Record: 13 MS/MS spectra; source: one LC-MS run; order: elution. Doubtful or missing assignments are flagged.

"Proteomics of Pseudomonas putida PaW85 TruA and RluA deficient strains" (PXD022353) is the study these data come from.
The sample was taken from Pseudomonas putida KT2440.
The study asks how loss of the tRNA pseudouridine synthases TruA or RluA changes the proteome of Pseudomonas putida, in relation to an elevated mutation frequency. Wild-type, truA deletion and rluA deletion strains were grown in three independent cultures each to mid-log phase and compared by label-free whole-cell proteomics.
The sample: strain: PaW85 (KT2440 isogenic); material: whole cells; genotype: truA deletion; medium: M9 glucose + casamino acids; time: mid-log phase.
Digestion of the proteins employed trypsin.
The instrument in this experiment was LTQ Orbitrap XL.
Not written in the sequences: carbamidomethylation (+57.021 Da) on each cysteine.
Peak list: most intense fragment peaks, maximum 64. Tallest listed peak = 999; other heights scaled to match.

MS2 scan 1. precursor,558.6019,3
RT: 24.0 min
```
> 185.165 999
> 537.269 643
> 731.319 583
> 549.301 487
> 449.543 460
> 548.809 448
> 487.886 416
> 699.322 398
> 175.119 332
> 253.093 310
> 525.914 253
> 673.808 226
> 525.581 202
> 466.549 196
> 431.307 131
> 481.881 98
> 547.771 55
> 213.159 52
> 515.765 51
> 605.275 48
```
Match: VIDHDGAGSM(ox)EDKKR
Conf.: high
Modifications: oxidation on M10
Molecular formula: C67H112N22O26S
Matched intensity: 76%
Protein's organism: Pseudomonas putida
Residues the ladder does not order: G6-D12
Assignments:
```
> 185.165 999 "a2"
> 537.269 643 "prec-CH4SO+++"
> 731.319 583 "y13++"
> 549.301 487 "unknown"
> 449.543 460 "y12+++"
> 548.809 448 "unknown"
> 487.886 416 "y13+++"
> 699.322 398 "y13-CH4SO++"
> 175.119 332 "y1"
> 253.093 310 "unknown"
> 525.914 253 "y14+++ isotope"
> 673.808 226 "y12++"
> 525.581 202 "y14+++"
> 466.549 196 "unknown"
> 431.307 131 "y3"
> 481.881 98 "unknown"
> 547.771 55 "y10++"
> 213.159 52 "b2"
> 515.765 51 "y10-CH4SO++"
> 605.275 48 "y11++"
```

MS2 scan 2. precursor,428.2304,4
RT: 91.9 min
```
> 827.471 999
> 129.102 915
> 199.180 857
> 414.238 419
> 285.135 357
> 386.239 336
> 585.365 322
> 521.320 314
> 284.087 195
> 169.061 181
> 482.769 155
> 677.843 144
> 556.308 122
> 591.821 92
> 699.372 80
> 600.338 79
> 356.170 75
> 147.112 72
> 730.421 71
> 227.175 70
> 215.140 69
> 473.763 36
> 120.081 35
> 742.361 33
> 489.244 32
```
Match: LIEGDAFHPAENIRK
Conf.: very high
Modifications: none
Molecular formula: C76H120N22O23
Matched intensity: 73%
Protein's organism: Pseudomonas putida
Residues the ladder does not order: G4-D5, A10-R14
Assignments:
```
> 827.471 999 "y7"
> 129.102 915 "y1-H2O"
> 199.180 857 "a2"
> 414.238 419 "y7++"
> 285.135 357 "int. FH"
> 386.239 336 "unknown"
> 585.365 322 "unknown"
> 521.320 314 "unknown"
> 284.087 195 "unknown"
> 169.061 181 "unknown"
> 482.769 155 "y8++"
> 677.843 144 "y12++"
> 556.308 122 "y9++"
> 591.821 92 "y10++"
> 699.372 80 "unknown"
> 600.338 79 "unknown"
> 356.170 75 "int. AFH"
> 147.112 72 "y1"
> 730.421 71 "y6"
> 227.175 70 "b2"
> 215.140 69 "unknown"
> 473.763 36 "y8-H2O++"
> 120.081 35 "immonium F"
> 742.361 33 "y13++"
> 489.244 32 "unknown"
```

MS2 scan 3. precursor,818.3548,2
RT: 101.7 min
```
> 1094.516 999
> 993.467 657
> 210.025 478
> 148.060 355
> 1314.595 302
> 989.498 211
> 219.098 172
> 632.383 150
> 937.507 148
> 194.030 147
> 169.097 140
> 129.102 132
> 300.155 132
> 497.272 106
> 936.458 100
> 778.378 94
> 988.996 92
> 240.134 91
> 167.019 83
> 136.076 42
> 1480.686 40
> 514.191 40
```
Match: SSM(ox)GYTGSATIEEMR
Conf.: high
Modifications: oxidation on M3
Molecular formula: C65H106N18O27S2
Matched intensity: 44%
Protein's organism: Pseudomonas putida
Residues the ladder does not order: S1-M3, G4-Y5, G7-A9, T10-R15
Assignments:
```
> 1094.516 999 "y10"
> 993.467 657 "y9"
> 210.025 478 "unknown"
> 148.060 355 "unknown"
> 1314.595 302 "y12"
> 989.498 211 "unknown"
> 219.098 172 "unknown"
> 632.383 150 "unknown"
> 937.507 148 "unknown"
> 194.030 147 "unknown"
> 169.097 140 "unknown"
> 129.102 132 "unknown"
> 300.155 132 "unknown"
> 497.272 106 "unknown"
> 936.458 100 "unknown"
> 778.378 94 "y6"
> 988.996 92 "unknown"
> 240.134 91 "unknown"
> 167.019 83 "unknown"
> 136.076 42 "immonium Y"
> 1480.686 40 "unknown"
> 514.191 40 "unknown"
```

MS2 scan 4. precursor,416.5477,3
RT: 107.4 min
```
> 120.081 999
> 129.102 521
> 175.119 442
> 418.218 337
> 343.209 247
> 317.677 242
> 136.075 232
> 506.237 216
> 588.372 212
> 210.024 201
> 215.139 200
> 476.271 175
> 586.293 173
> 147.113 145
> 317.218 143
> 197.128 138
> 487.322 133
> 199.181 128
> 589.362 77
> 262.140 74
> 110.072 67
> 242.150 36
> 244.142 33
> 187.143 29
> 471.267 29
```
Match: FRNPFDQPAR
Conf.: very high
Modifications: none
Molecular formula: C56H82N18O15
Matched intensity: 43%
Protein's organism: Pseudomonas putida
Residues the ladder does not order: F1-N3, P4-F5, P8-A9
Assignments:
```
> 120.081 999 "immonium F"
> 129.102 521 "unknown"
> 175.119 442 "y1"
> 418.218 337 "b3"
> 343.209 247 "y3"
> 317.677 242 "unknown"
> 136.075 232 "unknown"
> 506.237 216 "unknown"
> 588.372 212 "unknown"
> 210.024 201 "unknown"
> 215.139 200 "unknown"
> 476.271 175 "unknown"
> 586.293 173 "y5"
> 147.113 145 "unknown"
> 317.218 143 "unknown"
> 197.128 138 "unknown"
> 487.322 133 "unknown"
> 199.181 128 "unknown"
> 589.362 77 "unknown"
> 262.140 74 "unknown"
> 110.072 67 "unknown"
> 242.150 36 "unknown"
> 244.142 33 "unknown"
> 187.143 29 "unknown"
> 471.267 29 "y4"
```

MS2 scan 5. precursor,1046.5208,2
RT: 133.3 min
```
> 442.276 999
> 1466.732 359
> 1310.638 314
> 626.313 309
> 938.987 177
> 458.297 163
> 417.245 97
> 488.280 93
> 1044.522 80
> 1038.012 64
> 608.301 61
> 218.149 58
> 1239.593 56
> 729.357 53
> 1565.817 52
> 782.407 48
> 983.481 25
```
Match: (pyro)-QATDKVGVAQQYNAFAAQAK
Conf.: high
Modifications: cyclisation to pyroglutamate on the N-terminus
Molecular formula: C92H142N26O30
Matched intensity: 53%
Protein's organism: Pseudomonas putida
Residues the ladder does not order: Q1-K5, G7-V8, Y12-A14, A17-Q18, A19-K20
Assignments:
```
> 442.276 999 "unknown"
> 1466.732 359 "y14"
> 1310.638 314 "y12"
> 626.313 309 "b6"
> 938.987 177 "unknown"
> 458.297 163 "unknown"
> 417.245 97 "y4"
> 488.280 93 "y5"
> 1044.522 80 "unknown"
> 1038.012 64 "prec-NH3++"
> 608.301 61 "b6-H2O"
> 218.149 58 "y2"
> 1239.593 56 "y11"
> 729.357 53 "b14++"
> 1565.817 52 "y15"
> 782.407 48 "b8"
> 983.481 25 "y9"
```

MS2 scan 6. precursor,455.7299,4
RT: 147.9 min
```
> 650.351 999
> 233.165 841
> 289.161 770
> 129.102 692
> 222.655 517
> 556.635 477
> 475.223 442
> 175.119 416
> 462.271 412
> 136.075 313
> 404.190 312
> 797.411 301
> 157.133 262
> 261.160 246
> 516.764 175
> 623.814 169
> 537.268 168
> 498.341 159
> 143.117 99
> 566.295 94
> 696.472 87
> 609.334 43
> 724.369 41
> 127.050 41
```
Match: YDKLHLFDVDVADNR
Conf.: very high
Modifications: none
Molecular formula: C81H122N22O26
Matched intensity: 33%
Protein's organism: Pseudomonas putida
Residues the ladder does not order: Y1-D8
Assignments:
```
> 650.351 999 "unknown"
> 233.165 841 "unknown"
> 289.161 770 "y2"
> 129.102 692 "unknown"
> 222.655 517 "unknown"
> 556.635 477 "unknown"
> 475.223 442 "y4"
> 175.119 416 "y1"
> 462.271 412 "unknown"
> 136.075 313 "immonium Y"
> 404.190 312 "y3"
> 797.411 301 "unknown"
> 157.133 262 "unknown"
> 261.160 246 "unknown"
> 516.764 175 "b8++"
> 623.814 169 "b10++"
> 537.268 168 "unknown"
> 498.341 159 "unknown"
> 143.117 99 "unknown"
> 566.295 94 "b9++"
> 696.472 87 "unknown"
> 609.334 43 "unknown"
> 724.369 41 "unknown"
> 127.050 41 "unknown"
```

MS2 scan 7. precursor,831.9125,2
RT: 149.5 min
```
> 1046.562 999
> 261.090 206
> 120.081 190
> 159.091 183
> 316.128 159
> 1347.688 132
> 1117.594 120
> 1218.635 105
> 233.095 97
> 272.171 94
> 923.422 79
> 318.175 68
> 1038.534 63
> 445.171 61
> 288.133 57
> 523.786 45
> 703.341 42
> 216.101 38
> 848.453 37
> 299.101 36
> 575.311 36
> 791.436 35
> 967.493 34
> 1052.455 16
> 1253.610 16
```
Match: WEETAPTGPLSVYGR
Conf.: high
Modifications: none
Molecular formula: C75H111N19O24
Matched intensity: 66%
Protein's organism: Pseudomonas putida
Residues the ladder does not order: W1-E2, P6-T7, P9-R15
Assignments:
```
> 1046.562 999 "y10"
> 261.090 206 "unknown"
> 120.081 190 "unknown"
> 159.091 183 "immonium W"
> 316.128 159 "b2"
> 1347.688 132 "y13"
> 1117.594 120 "y11"
> 1218.635 105 "y12"
> 233.095 97 "unknown"
> 272.171 94 "unknown"
> 923.422 79 "unknown"
> 318.175 68 "unknown"
> 1038.534 63 "unknown"
> 445.171 61 "b3"
> 288.133 57 "a2"
> 523.786 45 "y10++"
> 703.341 42 "unknown"
> 216.101 38 "unknown"
> 848.453 37 "y8"
> 299.101 36 "unknown"
> 575.311 36 "unknown"
> 791.436 35 "y7"
> 967.493 34 "unknown"
> 1052.455 16 "unknown"
> 1253.610 16 "unknown"
```

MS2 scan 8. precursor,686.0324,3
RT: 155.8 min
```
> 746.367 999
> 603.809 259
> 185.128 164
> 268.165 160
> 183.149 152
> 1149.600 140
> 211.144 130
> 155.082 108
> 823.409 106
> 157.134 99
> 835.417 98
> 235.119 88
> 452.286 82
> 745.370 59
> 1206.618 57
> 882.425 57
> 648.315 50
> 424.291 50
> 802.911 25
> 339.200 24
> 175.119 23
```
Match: LAGPLLPGMPNLHSHAFQR
Conf.: high
Modifications: none
Molecular formula: C93H146N28O23S
Matched intensity: 84%
Protein's organism: Pseudomonas putida
Residues the ladder does not order: L1-A2, G3-P4, P7-M9, P10-L12, S14-Q18
Assignments:
```
> 746.367 999 "y13++"
> 603.809 259 "y10++"
> 185.128 164 "b2"
> 268.165 160 "int. GPL"
> 183.149 152 "int. PL-CO"
> 1149.600 140 "unknown"
> 211.144 130 "int. PL"
> 155.082 108 "int. GP"
> 823.409 106 "unknown"
> 157.134 99 "a2"
> 835.417 98 "unknown"
> 235.119 88 "unknown"
> 452.286 82 "b5"
> 745.370 59 "y6"
> 1206.618 57 "y10"
> 882.425 57 "y7"
> 648.315 50 "unknown"
> 424.291 50 "a5"
> 802.911 25 "y14++"
> 339.200 24 "b4"
> 175.119 23 "y1"
```

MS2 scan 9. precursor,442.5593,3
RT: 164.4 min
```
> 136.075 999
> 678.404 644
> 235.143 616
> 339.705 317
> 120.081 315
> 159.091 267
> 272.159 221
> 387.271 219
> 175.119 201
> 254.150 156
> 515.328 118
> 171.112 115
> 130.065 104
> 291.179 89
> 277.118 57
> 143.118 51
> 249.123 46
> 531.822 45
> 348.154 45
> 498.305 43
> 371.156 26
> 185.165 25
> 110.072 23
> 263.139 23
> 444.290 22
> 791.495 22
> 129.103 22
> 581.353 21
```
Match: FEAYNWQVIR
Conf.: very high
Modifications: none
Molecular formula: C63H88N16O16
Matched intensity: 48%
Protein's organism: Pseudomonas putida
Residues the ladder does not order: F1-E2, Y4-W6, V8-I9
Assignments:
```
> 136.075 999 "immonium Y"
> 678.404 644 "unknown"
> 235.143 616 "unknown"
> 339.705 317 "unknown"
> 120.081 315 "immonium F"
> 159.091 267 "immonium W"
> 272.159 221 "unknown"
> 387.271 219 "y3"
> 175.119 201 "y1"
> 254.150 156 "unknown"
> 515.328 118 "y4"
> 171.112 115 "unknown"
> 130.065 104 "unknown"
> 291.179 89 "unknown"
> 277.118 57 "b2"
> 143.118 51 "unknown"
> 249.123 46 "a2"
> 531.822 45 "unknown"
> 348.154 45 "b3"
> 498.305 43 "y4-NH3"
> 371.156 26 "unknown"
> 185.165 25 "unknown"
> 110.072 23 "unknown"
> 263.139 23 "unknown"
> 444.290 22 "unknown"
> 791.495 22 "unknown"
> 129.103 22 "unknown"
> 581.353 21 "unknown"
```

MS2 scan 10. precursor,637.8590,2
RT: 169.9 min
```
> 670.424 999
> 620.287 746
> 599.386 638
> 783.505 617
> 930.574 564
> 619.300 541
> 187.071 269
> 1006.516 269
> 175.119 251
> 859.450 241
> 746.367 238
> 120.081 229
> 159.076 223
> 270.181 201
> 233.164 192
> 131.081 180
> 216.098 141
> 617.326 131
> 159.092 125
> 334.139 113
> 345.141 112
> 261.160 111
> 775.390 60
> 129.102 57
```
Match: SAGEFIAPLTLR
Conf.: very high
Modifications: none
Molecular formula: C58H95N15O17
Matched intensity: 64%
Residues the ladder does not order: S1-A2, P8-L11
Assignments:
```
> 670.424 999 "y6"
> 620.287 746 "unknown"
> 599.386 638 "y5"
> 783.505 617 "y7"
> 930.574 564 "y8"
> 619.300 541 "unknown"
> 187.071 269 "int. GE"
> 1006.516 269 "unknown"
> 175.119 251 "y1"
> 859.450 241 "unknown"
> 746.367 238 "unknown"
> 120.081 229 "immonium F"
> 159.076 223 "b2"
> 270.181 201 "unknown"
> 233.164 192 "int. FI-CO"
> 131.081 180 "a2"
> 216.098 141 "b3"
> 617.326 131 "unknown"
> 159.092 125 "unknown"
> 334.139 113 "int. GEF"
> 345.141 112 "b4"
> 261.160 111 "int. FI"
> 775.390 60 "unknown"
> 129.102 57 "unknown"
```
Probable co-eluting peptide: GVIFLEGDLGAGK [z=2] - 270.18 -> b3 | 617.33 -> y7 | 746.37 -> y8 | 859.45 -> y9 | 1006.52 -> y10

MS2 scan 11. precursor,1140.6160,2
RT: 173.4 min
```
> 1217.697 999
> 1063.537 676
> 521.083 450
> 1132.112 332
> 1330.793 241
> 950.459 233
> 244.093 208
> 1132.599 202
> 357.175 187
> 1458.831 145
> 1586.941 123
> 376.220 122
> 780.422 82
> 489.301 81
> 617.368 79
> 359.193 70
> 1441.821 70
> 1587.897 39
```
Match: NELSSYKQLPLNLYQIQTK
Conf.: low
Other contenders: NELSSYKQLPINLYQIQTK (low)
Assignments, assuming the first:
```
> 1217.697 999 "y10"
> 1063.537 676 "b9"
> 521.083 450 "unknown"
> 1132.112 332 "prec-NH3++"
> 1330.793 241 "y11"
> 950.459 233 "b8"
> 244.093 208 "b2"
> 1132.599 202 "unknown"
> 357.175 187 "b3"
> 1458.831 145 "y12"
> 1586.941 123 "y13"
> 376.220 122 "y3"
> 780.422 82 "y6"
> 489.301 81 "y4"
> 617.368 79 "y5"
> 359.193 70 "y3-NH3"
> 1441.821 70 "y12-NH3"
> 1587.897 39 "unknown"
```

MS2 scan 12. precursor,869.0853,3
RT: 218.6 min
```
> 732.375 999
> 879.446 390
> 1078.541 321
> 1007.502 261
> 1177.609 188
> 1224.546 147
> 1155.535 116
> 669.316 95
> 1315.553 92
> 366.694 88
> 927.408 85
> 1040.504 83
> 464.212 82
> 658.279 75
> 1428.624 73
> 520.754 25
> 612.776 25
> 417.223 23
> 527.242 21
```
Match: TPEQASQQGLDCIVAQFPFAANGR
Conf.: high
Modifications: only the fixed ones
Molecular formula: C112H173N33O37S
Matched intensity: 86%
Residues the ladder does not order: T1-A5, S6-G9, P18-A20, A21-R24
Assignments:
```
> 732.375 999 "y7"
> 879.446 390 "y8"
> 1078.541 321 "y10"
> 1007.502 261 "y9"
> 1177.609 188 "y11"
> 1224.546 147 "unknown"
> 1155.535 116 "b11"
> 669.316 95 "unknown"
> 1315.553 92 "b12"
> 366.694 88 "y7++"
> 927.408 85 "b9"
> 1040.504 83 "b10"
> 464.212 82 "unknown"
> 658.279 75 "unknown"
> 1428.624 73 "b13"
> 520.754 25 "unknown"
> 612.776 25 "unknown"
> 417.223 23 "y4"
> 527.242 21 "b5"
```

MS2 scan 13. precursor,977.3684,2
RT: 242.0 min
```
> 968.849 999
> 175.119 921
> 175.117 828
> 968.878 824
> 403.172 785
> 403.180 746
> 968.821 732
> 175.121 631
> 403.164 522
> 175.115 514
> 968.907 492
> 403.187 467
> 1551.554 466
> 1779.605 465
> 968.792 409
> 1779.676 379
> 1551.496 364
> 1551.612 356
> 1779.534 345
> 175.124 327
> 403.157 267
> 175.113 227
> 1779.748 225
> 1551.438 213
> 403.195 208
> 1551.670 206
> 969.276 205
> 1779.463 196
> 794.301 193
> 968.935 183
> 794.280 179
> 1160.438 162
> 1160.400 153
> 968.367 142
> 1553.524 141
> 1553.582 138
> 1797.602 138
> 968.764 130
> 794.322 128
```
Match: RMDMMESMMQMMMDR
Conf.: high
Modifications: none
Molecular formula: C73H128N22O24S8
Matched intensity: 28%
Protein's organism: Pseudomonas putida
Residues the ladder does not order: M2-D3, M4-E6, S7-D14
Assignments:
```
> 968.849 999 "prec-NH3++"
> 175.119 921 "y1"
> 175.117 828 "unknown"
> 968.878 824 "unknown"
> 403.172 785 "unknown"
> 403.180 746 "b3"
> 968.821 732 "unknown"
> 175.121 631 "unknown"
> 403.164 522 "unknown"
> 175.115 514 "unknown"
> 968.907 492 "unknown"
> 403.187 467 "unknown"
> 1551.554 466 "y12"
> 1779.605 465 "b14"
> 968.792 409 "unknown"
> 1779.676 379 "unknown"
> 1551.496 364 "unknown"
> 1551.612 356 "unknown"
> 1779.534 345 "unknown"
> 175.124 327 "unknown"
> 403.157 267 "unknown"
> 175.113 227 "unknown"
> 1779.748 225 "unknown"
> 1551.438 213 "unknown"
> 403.195 208 "unknown"
> 1551.670 206 "unknown"
> 969.276 205 "unknown"
> 1779.463 196 "unknown"
> 794.301 193 "b6"
> 968.935 183 "unknown"
> 794.280 179 "unknown"
> 1160.438 162 "y9"
> 1160.400 153 "unknown"
> 968.367 142 "prec-H2O++"
> 1553.524 141 "unknown"
> 1553.582 138 "unknown"
> 1797.602 138 "y14"
> 968.764 130 "unknown"
> 794.322 128 "unknown"
```